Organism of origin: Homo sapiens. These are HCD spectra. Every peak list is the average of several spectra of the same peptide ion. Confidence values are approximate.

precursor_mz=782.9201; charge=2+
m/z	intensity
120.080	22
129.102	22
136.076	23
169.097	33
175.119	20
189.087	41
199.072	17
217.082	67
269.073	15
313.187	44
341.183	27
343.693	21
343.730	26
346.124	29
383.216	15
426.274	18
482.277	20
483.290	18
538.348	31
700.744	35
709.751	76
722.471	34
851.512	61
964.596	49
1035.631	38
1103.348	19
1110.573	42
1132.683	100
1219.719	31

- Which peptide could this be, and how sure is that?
  SEESPAIEAIHLLR, probability 99%

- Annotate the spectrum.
  175.119	y1+
538.348	y4+
722.471	y6+
851.512	y7+
964.596	y8+
1035.631	y9+
1132.683	y10+
1219.719	y11+
217.082	b2+
346.124	b3+
199.072	b2-H2O+
189.087	a2+
169.097	PA internal

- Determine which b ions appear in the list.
  b2 and b3.

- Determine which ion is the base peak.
  The ion y10+ accounts for m/z 1132.683: the last 10 residues (PAIEAIHLLR), charge 1+.

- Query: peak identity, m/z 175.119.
  Identity of m/z 175.119: y1+ - the last residue (R), charge 1+.